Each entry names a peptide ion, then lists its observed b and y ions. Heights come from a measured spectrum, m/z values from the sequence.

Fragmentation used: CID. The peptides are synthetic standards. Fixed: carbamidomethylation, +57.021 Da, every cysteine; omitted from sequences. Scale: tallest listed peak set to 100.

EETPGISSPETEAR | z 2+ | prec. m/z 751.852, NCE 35
246.156:2 "y(2)"|360.140:3 "b(3)"|476.246:1 "y(4)"|572.286:100 "y(11)^2"|622.810:27 "y(12)^2"|627.298:10 "b(6)"|702.342:15 "y(6)"|714.330:4 "b(7)"|789.374:15 "y(7)"|801.362:3 "b(8)"|
876.406:47 "y(8)"|989.490:2 "y(9)"|1046.511:2 "y(10)"|1143.564:21 "y(11)"|1244.612:1 "y(12)"

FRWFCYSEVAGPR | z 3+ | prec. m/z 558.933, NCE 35
175.119:2 "y(1)"|250.153:3 "y(5)^2"|272.172:3 "y(2)"|304.177:1 "b(2)"|329.193:53 "y(3)"|358.190:2 "y(7)^2"|399.181:5 "b(5)^2"|400.230:37 "y(4)"|439.722:3 "y(8)^2"|480.713:7 "b(6)^2"|
490.256:1 "b(3)"|499.299:18 "y(5)"|519.737:4 "y(9)^2"|524.229:12 "b(7)^2"|588.750:13 "b(8)^2"|593.271:2 "y(10)^2"|628.341:9 "y(6)"|637.325:3 "b(4)"|638.284:38 "b(9)^2"|673.803:100 "b(10)^2"|
686.311:2 "y(11)^2"|702.314:8 "b(11)^2"|715.373:6 "y(7)"|750.840:2 "b(12)^2"|797.355:1 "b(5)"|878.437:3 "y(8)"|960.419:2 "b(6)"|1176.493:3 "b(8)"

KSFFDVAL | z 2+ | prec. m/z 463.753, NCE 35
132.102:4 "y(1)"|203.139:20 "y(2)"|216.134:2 "b(2)"|302.207:4 "y(3)"|363.203:6 "b(3)"|398.205:20 "b(7)^2"|417.234:7 "y(4)"|510.271:9 "b(4)"|564.303:3 "y(5)"|625.298:6 "b(5)"|
711.371:2 "y(6)"|724.366:42 "b(6)"|795.404:100 "b(7)"|798.403:2 "y(7)"

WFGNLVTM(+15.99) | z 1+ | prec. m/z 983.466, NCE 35
334.155:3 "b(2)"|366.169:6 "y(3)"|391.176:1 "b(3)"|479.253:8 "y(4)"|505.219:7 "b(4)"|593.296:3 "y(5)"|618.303:36 "b(5)"|650.318:21 "y(6)"|717.372:100 "b(6)"|797.386:4 "y(7)"|
818.420:24 "b(7)"

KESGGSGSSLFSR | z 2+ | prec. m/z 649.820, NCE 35
258.145:5 "b(2)"|262.151:4 "y(2)"|345.177:3 "b(3)"|402.198:2 "b(4)"|409.219:9 "y(3)"|459.220:2 "b(5)"|522.303:4 "y(4)"|546.252:4 "b(6)"|585.773:2 "y(12)^2"|603.273:2 "b(7)"|
609.336:10 "y(5)"|690.305:2 "b(8)"|696.367:9 "y(6)"|753.389:24 "y(7)"|777.337:1 "b(9)"|840.421:15 "y(8)"|890.421:5 "b(10)"|897.442:15 "y(9)"|954.464:26 "y(10)"|1037.490:5 "b(11)"|
1041.496:100 "y(11)"|1124.522:3 "b(12)"|1170.539:54 "y(12)"

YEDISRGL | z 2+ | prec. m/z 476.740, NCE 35
189.123:3 "y(2)"|293.113:43 "b(2)"|345.224:4 "y(3)"|382.682:2 "b(6)^2"|408.140:17 "b(3)"|411.193:3 "b(7)^2"|432.257:31 "y(4)"|521.224:7 "b(4)"|545.341:14 "y(5)"|608.256:1 "b(5)"|
660.367:100 "y(6)"|764.357:6 "b(6)"|789.410:6 "y(7)"|821.379:2 "b(7)"